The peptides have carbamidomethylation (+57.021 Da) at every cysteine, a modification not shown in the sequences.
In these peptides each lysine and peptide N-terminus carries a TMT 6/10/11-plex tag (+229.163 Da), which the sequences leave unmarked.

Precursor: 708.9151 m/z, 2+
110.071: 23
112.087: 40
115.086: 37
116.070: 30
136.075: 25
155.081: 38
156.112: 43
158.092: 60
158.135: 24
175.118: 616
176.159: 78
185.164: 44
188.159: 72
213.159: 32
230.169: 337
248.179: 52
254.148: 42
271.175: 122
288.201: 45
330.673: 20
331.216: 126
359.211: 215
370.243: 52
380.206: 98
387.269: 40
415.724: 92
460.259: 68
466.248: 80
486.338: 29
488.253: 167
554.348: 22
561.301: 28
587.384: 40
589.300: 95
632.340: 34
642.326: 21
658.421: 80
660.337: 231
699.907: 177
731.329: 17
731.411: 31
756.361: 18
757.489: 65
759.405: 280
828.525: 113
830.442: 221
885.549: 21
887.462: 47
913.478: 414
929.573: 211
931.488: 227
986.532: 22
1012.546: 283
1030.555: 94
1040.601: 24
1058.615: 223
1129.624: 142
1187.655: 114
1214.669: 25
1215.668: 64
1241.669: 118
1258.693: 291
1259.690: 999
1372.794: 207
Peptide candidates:
#1 EETAVATVVIR	secure, 99%
Modifications: only the fixed ones
Chemical formula: C59[13C]4H110N15[15N]O20
Precursor mass error: -2.1 ppm
Explained intensity: 65%
Backbone bonds with an ion: 10 of 10
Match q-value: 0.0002
Species: Nematostella vectensis
Measured neutral mass: 1415.816 Da
What each peak is:
mz,ion
112.087,imm(R-NH3)
158.092,y1-NH3
175.118,y1
185.164,int VI-CO
213.159,int VI
230.169,intact tag
271.175,y2-NH3
288.201,y2
331.216,a1
359.211,b1
370.243,y3-NH3
387.269,y3
460.259,a2
486.338,y4
488.253,b2
561.301,a3
587.384,y5
589.300,b3
632.340,a4
642.326,b4-H2O
658.421,y6
660.337,b4
699.907,parent-H2O²⁺
731.411,a5
757.489,y7
759.405,b5
828.525,y8
830.442,b6
913.478,b7-H2O
929.573,y9
931.488,b7
1012.546,b8-H2O
1030.555,b8
1040.601,y10-H2O
1058.615,y10
1129.624,b9

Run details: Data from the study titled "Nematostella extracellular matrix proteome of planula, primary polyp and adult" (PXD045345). The sample is from Nematostella vectensis. The proteins underwent trypsin digestion. Data were collected on Q Exactive.